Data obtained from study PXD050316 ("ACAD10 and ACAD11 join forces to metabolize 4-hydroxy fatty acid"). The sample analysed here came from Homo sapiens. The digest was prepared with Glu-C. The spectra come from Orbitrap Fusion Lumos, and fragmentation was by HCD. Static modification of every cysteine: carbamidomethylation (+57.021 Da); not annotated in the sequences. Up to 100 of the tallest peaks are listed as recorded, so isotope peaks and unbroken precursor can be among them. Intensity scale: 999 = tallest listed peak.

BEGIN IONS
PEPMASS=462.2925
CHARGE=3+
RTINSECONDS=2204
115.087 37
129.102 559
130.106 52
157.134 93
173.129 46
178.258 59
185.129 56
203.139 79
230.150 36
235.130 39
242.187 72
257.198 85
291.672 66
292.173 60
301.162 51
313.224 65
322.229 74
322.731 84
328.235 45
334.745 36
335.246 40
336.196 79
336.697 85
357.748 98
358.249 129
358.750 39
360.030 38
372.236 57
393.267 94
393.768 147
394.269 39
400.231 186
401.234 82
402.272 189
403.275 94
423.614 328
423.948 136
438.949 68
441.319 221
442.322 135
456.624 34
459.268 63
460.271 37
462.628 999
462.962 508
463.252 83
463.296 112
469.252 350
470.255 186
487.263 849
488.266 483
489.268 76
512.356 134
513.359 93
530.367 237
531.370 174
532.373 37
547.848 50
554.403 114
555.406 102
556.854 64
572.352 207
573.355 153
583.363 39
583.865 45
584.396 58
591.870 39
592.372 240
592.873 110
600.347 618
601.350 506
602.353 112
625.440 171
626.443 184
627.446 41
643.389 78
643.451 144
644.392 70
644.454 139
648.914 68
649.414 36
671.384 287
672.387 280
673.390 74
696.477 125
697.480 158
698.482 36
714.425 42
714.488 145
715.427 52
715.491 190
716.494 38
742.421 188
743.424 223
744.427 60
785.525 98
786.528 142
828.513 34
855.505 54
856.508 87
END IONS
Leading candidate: RSGVSLAALKKALA [99%]
PTMs: none
Elemental formula: C61H113N19O17
Precursor error: -0.4 ppm
Share of listed intensity explained: 46%
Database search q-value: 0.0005
Specificity: one end was not made by the enzyme
Assigned peaks:
185.129	y2-H2O
203.139	y2
235.130	b5-H2O++
242.187	int(LK)
257.198	int(KK)
291.672	b6-H2O++
301.162	b3
313.224	int(ALK)
322.229	y6++
328.235	int(KKA)
336.196	b7++
357.748	y7++
372.236	a4
393.267	y8++
400.231	b4
401.234	b4 isotope
402.272	y4
403.275	y4 isotope
441.319	int(ALKK)
442.322	int(ALKK) isotope
459.268	a5
460.271	a5 isotope
469.252	b5-H2O
470.255	b5-H2O isotope
487.263	b5
488.266	b5 isotope
489.268	b5 2nd isotope
530.367	y5
531.370	y5 isotope
532.373	y5 2nd isotope
572.352	a6
573.355	a6 isotope
583.363	b12-NH3++
583.865	b12-NH3++ isotope
591.870	b12++
600.347	b6
643.389	a7
643.451	y6
671.384	b7
714.425	a8
714.488	y7
742.421	b8
785.525	y8
855.505	b9